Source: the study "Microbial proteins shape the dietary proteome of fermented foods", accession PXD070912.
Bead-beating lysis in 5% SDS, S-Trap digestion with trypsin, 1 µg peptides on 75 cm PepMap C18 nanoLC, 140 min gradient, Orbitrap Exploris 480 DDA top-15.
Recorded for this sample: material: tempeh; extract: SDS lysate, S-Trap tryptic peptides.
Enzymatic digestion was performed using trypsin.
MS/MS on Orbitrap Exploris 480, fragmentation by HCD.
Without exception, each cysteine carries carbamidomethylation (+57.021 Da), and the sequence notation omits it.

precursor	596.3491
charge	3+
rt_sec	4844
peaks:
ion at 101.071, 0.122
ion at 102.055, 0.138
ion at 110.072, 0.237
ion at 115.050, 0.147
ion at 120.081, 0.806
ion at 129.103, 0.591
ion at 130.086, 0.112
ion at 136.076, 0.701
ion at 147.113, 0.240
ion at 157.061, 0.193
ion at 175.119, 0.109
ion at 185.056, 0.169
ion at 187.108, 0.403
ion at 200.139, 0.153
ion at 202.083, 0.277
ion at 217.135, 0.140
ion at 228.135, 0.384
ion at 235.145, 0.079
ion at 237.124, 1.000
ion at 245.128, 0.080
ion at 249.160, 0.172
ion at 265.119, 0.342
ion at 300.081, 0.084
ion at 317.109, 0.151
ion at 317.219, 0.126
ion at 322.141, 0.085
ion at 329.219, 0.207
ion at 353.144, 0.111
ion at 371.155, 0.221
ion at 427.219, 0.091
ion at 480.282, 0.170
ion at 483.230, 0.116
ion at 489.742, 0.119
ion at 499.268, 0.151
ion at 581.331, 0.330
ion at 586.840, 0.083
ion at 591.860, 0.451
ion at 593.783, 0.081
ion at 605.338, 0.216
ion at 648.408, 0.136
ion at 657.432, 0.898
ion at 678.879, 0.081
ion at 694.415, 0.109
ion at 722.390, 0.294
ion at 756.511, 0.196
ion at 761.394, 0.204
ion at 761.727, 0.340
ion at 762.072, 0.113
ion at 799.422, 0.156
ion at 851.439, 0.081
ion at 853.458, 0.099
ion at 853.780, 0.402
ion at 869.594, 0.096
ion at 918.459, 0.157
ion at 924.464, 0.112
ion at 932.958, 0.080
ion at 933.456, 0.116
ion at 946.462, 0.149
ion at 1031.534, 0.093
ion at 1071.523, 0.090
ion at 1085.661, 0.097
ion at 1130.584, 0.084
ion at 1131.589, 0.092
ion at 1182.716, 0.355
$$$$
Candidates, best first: {"TYLNLPSEIVPATLKK": "99%"}
Modifications: none | Chemical formula: C83H139N19O24 | Monoisotopic mass: 1786.0240 Da | Mass error: +0.8 ppm | Bond coverage: 8 of 15 | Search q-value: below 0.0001 | Observed mass: 1786.025 Da
Marked peaks: 102.055 immonium E; 129.103 y1-H2O; 130.086 y1-NH3; 136.076 immonium Y; 147.113 y1; 237.124 a2; 265.119 b2; 329.219 y6(2+); 427.219 int LPSE; 591.860 y11(2+); 605.338 b5; 648.408 y12(2+); 657.432 y6; 756.511 y7; 869.594 y8; 918.459 b8; 1031.534 b9; 1085.661 y10; 1182.716 y11
Probable second peptide in the scan: SNDVYLPRDEAFGHLKSSDFLTYGLK, charge 5, m/z 595.30; its peaks: 202.083 b2; 317.109 b3; 317.219 y3; 480.282 y4; 581.331 y5; 694.415 y6; 1130.584 y10